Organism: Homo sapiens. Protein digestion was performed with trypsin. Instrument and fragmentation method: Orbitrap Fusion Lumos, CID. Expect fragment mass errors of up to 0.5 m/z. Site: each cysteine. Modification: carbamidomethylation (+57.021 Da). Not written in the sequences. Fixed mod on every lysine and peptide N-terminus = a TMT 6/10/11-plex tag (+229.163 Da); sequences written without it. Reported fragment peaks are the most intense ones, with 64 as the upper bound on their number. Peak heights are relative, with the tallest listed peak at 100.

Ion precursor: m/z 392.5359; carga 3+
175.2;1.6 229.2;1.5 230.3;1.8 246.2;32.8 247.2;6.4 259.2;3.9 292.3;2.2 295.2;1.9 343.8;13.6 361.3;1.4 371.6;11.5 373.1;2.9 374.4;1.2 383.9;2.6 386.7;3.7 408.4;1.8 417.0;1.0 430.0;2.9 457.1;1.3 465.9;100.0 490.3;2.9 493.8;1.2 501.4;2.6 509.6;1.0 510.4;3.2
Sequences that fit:
1. NRADEDAR (prob. 0.99)
Modifications: only the fixed ones
Monoisotopic mass: 1174.5894 Da
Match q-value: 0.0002
Source protein: Nuclear pore complex protein Nup205 (NUP205, Q92621)
Position in protein: 412-419
Residues the ladder does not order: N1-D4, E5-D6
Peak assignments:
ion	m/z
y2	246.2
b4++	343.8
b6++	465.9
y4	490.3
b7++	501.4